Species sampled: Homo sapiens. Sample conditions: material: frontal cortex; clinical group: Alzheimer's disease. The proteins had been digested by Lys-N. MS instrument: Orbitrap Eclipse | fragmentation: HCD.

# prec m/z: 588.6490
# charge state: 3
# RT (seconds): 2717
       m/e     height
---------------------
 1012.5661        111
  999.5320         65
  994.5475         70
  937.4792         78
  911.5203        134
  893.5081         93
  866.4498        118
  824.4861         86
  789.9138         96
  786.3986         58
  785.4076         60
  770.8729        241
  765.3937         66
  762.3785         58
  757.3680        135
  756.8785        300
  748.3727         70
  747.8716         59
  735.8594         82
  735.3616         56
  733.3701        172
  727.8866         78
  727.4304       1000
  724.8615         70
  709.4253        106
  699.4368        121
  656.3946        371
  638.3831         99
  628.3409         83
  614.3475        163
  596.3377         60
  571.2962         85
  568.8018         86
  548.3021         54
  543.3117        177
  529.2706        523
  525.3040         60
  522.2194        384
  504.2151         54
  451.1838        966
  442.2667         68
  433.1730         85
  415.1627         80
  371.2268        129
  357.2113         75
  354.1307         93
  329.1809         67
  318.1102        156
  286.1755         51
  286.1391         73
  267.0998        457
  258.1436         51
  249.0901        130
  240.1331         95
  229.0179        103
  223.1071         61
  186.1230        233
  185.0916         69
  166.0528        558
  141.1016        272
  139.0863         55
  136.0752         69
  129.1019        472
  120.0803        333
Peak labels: 529.2706 y6 | 628.3409 y7 +V | 765.3937 y8 +H | 866.4498 y9 +T | 733.3701 y15(2+) | 789.9138 y16(2+) +I | 785.4076 b7 | 999.5320 b9 +IT | 568.8018 b10(2+) +H | 129.1019 y1-H2O | 748.3727 y8-NH3 | 724.8615 y15-NH3(2+) | 141.1016 b2-H2O(2+)
Leading candidate: K(+57.02)IGSLDNITHVPGGGNK, 25% / (+57.02)-KIGSLDNITHVPGGGNK, 10% / another sequence or form, 65%
The doubt is over which residue is modified.